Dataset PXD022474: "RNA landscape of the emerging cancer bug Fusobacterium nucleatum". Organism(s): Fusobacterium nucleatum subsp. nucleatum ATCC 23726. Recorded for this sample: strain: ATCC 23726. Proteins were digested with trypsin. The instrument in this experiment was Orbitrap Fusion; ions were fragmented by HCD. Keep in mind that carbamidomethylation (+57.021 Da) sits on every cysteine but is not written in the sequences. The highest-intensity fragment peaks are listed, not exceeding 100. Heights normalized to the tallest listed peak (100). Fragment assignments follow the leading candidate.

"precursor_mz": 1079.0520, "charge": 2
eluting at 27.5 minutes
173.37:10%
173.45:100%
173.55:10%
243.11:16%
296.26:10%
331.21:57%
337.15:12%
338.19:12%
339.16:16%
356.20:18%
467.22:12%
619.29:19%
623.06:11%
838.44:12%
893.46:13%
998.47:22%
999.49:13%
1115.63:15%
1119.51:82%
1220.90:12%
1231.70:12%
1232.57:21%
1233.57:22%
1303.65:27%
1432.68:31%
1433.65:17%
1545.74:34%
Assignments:
y3+ +GVR	331.21
y9+	1119.51
y10+ +L	1232.57
y11+ +A	1303.65
y12+ +E	1432.68
y13+ +L	1545.74
b3+ +QLN	356.20
y5-NH3+	619.29
b3-H2O+	338.19
b3-NH3+	339.16
b4-NH3+	467.22
NQ internal	243.11
y10+ isotope	1233.57
Proposed peptide: QLNQKLEALPEEQW(+3.99)DGVR - doubtful, 35%
Neutral mass: 2156.089 Da